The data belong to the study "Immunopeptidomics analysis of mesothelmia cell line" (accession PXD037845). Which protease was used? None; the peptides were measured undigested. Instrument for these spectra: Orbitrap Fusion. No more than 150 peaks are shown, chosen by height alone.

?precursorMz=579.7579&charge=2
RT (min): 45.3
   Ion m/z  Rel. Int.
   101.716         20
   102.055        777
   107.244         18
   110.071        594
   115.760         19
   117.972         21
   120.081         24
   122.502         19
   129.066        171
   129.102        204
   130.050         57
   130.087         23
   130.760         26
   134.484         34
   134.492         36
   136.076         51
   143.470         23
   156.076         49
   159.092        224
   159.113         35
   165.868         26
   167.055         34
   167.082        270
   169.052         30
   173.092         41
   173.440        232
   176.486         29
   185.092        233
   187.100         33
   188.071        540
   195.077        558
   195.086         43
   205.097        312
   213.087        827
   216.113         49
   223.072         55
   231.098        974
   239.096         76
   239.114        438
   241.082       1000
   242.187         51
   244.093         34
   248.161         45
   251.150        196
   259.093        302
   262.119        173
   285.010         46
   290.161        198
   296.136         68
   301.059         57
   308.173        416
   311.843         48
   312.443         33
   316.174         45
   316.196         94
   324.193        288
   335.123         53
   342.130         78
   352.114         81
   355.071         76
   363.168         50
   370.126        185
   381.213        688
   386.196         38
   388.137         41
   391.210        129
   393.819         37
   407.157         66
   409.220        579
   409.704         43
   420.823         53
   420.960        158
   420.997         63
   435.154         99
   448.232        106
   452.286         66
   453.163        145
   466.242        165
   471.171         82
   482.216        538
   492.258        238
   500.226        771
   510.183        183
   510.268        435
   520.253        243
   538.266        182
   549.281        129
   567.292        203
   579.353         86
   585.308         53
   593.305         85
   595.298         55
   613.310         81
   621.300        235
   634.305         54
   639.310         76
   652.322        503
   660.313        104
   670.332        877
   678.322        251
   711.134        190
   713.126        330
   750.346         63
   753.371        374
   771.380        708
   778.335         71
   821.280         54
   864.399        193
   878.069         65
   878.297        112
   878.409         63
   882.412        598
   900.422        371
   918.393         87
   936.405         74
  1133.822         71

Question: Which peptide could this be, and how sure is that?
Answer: EEETGLHTGW (secure)

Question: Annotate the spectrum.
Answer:
mz,ion
205.097,y1
262.119,y2
363.168,y3
500.226,y4
613.310,y5
670.332,y6
771.380,y7
386.196,y7++
900.422,y8
259.093,b2
388.137,b3
482.216,y4-H2O
595.298,y5-H2O
652.322,y6-H2O
753.371,y7-H2O
882.412,y8-H2O
241.082,b2-H2O
370.126,b3-H2O
471.171,b4-H2O
778.335,b7-H2O
936.405,b9-H2O
102.055,a1
231.098,a2
239.114,internal HT
251.150,internal LH
296.136,internal HTG
308.173,internal GLH
409.220,internal TGLH
110.071,Imm-H
159.092,Imm-W

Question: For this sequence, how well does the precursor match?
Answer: Referenced to the computed m/z of 579.7567, the error is +2.0 ppm.

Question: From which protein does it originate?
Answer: Sarcosine dehydrogenase, mitochondrial (SARDH, Q9UL12), residues 138 to 147.